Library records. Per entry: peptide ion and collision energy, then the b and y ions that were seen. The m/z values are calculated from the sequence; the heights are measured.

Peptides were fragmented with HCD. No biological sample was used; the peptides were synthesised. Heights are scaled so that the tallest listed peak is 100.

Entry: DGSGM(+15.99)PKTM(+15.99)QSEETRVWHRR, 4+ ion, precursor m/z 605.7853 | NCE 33
173.056 23 <b2>;
175.119 46 <y1>;
260.088 8 <b3>;
317.109 8 <b4>;
337.530 5 <y7³⁺>;
345.150 2 <b7²⁺>;
380.544 3 <y8³⁺>;
452.569 5 <y10³⁺>;
464.145 4 <b5>;
495.255 3 <y11³⁺>;
505.791 16 <y7²⁺>;
544.267 2 <y12³⁺>;
570.313 12 <y8²⁺>;
577.950 7 <y13³⁺>;
620.648 8 <y14³⁺>;
634.834 16 <y9²⁺>;
652.999 100 <y15³⁺>;
678.350 32 <y10²⁺>;
702.011 7 <y16³⁺>;
721.018 20 <y17³⁺>;
742.379 14 <y11²⁺>;
750.029 12 <y18³⁺>;
769.036 4 <y19³⁺>;
815.897 6 <y12²⁺>;
866.421 12 <y13²⁺>;
930.468 3 <y14²⁺>;
978.995 7 <y15²⁺>

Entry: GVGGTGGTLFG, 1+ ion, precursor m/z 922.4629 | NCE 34
157.097 26 <b2>;
214.119 21 <b3>;
223.108 100 <y2>;
271.140 38 <b4>;
336.192 19 <y3>;
372.188 51 <b5>;
429.209 26 <b6>;
486.231 17 <b7>;
587.278 28 <b8>;
652.330 4 <y7>;
700.362 17 <b9>;
709.352 2 <y8>;
766.373 9 <y9>;
847.431 9 <b10>

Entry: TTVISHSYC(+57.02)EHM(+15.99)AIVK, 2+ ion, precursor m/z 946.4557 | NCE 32
147.113 9 <y1>;
203.103 26 <b2>;
246.181 29 <y2>;
302.171 41 <b3>;
359.265 9 <y3>;
415.255 12 <b4>;
430.302 20 <y4>;
577.338 10 <y5>;
589.761 7 <b10²⁺>;
639.346 17 <b6>;
658.290 40 <b11²⁺>;
695.816 21 <y11²⁺>;
714.397 14 <y6>;
726.378 17 <b7>;
731.808 61 <b12²⁺>;
739.332 24 <y12²⁺>;
767.327 100 <b13²⁺>;
795.874 18 <y13²⁺>;
823.869 33 <b14²⁺>;
845.408 12 <y14²⁺>;
873.403 21 <b15²⁺>;
1003.470 9 <y8>;
1166.533 12 <y9>;
1178.515 21 <b10>;
1253.565 29 <y10>;
1390.624 17 <y11>;
1477.656 26 <y12>

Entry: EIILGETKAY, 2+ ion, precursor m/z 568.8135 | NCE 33
182.081 35 <y1>;
243.134 100 <b2>;
253.118 6 <y2>;
356.218 33 <b3>;
381.213 27 <y3>;
391.208 5 <y7²⁺>;
469.302 2 <b4>;
482.261 29 <y4>;
611.304 9 <y5>;
655.366 1 <b6>;
668.325 88 <y6>;
781.409 56 <y7>;
884.509 1 <b8>;
894.493 31 <y8>

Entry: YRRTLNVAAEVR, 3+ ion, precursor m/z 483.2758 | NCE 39
175.119 56 <y1>;
238.640 6 <b3²⁺>;
274.187 100 <y2>;
289.164 4 <b4²⁺>;
320.172 3 <b2>;
345.706 2 <b5²⁺>;
402.727 20 <b6²⁺>;
403.230 20 <y3>;
452.262 14 <b7²⁺>;
474.267 56 <y4>;
476.273 2 <b3>;
487.780 35 <b8²⁺>;
523.299 37 <b9²⁺>;
545.304 72 <y5>;
564.828 4 <y10²⁺>;
587.820 65 <b10²⁺>;
637.354 3 <b11²⁺>;
644.373 17 <y6>;
690.405 3 <b5>;
758.416 9 <y7>;
804.448 2 <b6>;
871.500 4 <y8>;
972.547 3 <y9>;
974.553 2 <b8>

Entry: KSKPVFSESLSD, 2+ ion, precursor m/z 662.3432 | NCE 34
134.045 25 <y1>;
216.134 20 <b2>;
221.077 100 <y2>;
334.161 7 <y3>;
344.229 20 <b3>;
421.193 3 <y4>;
441.282 2 <b4>;
452.250 5 <b8²⁺>;
495.766 20 <b9²⁺>;
540.350 15 <b5>;
552.308 7 <b10²⁺>;
595.824 6 <b11²⁺>;
687.419 15 <b6>;
774.451 8 <b7>;
903.493 14 <b8>;
980.457 3 <y9>;
990.525 30 <b9>;
1103.609 15 <b10>;
1108.552 3 <y10>;
1195.584 4 <y11>

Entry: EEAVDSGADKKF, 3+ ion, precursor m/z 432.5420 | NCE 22
166.086 3 <y1>;
259.092 3 <b2>;
294.181 1 <y2>;
333.184 3 <y6²⁺>;
376.701 16 <y7²⁺>;
422.276 3 <y3>;
434.214 100 <y8²⁺>;
483.748 47 <y9²⁺>;
519.267 90 <y10²⁺>;
537.303 2 <y4>;
583.788 4 <y11²⁺>;
608.340 1 <y5>;
665.362 3 <y6>;
752.394 3 <y7>;
867.421 5 <y8>

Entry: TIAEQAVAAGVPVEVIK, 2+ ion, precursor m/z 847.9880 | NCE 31
147.113 4 <y1>;
215.139 24 <b2>;
260.197 9 <y2>;
286.176 13 <b3>;
359.265 9 <y3>;
415.219 10 <b4>;
488.308 12 <y4>;
543.277 5 <b5>;
587.376 2 <y5>;
614.314 15 <b6>;
684.429 100 <y6>;
713.383 5 <b7>;
783.497 11 <y7>;
784.420 3 <b8>;
840.519 54 <y8>;
855.457 2 <b9>;
911.556 51 <y9>;
982.593 90 <y10>;
1011.547 1 <b11>;
1081.662 45 <y11>;
1152.699 31 <y12>;
1280.757 10 <y13>;
1409.800 4 <y14>;
1480.837 7 <y15>

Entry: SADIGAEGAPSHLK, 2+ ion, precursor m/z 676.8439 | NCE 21
147.113 8 <y1>;
159.076 6 <b2>;
260.197 10 <y2>;
274.103 69 <b3>;
387.187 39 <b4>;
397.256 4 <y3>;
444.209 19 <b5>;
455.243 2 <y9²⁺>;
483.754 12 <y10²⁺>;
515.246 24 <b6>;
540.296 56 <y11²⁺>;
581.341 68 <y5>;
597.809 57 <y12²⁺>;
633.328 5 <y13²⁺>;
644.289 30 <b7>;
652.378 16 <y6>;
701.310 8 <b8>;
709.399 73 <y7>;
772.347 25 <b9>;
838.442 41 <y8>;
909.479 24 <y9>;
956.432 1 <b11>;
966.500 100 <y10>;
1079.584 6 <y11>;
1093.491 6 <b12>;
1194.611 4 <y12>;
1206.575 8 <b13>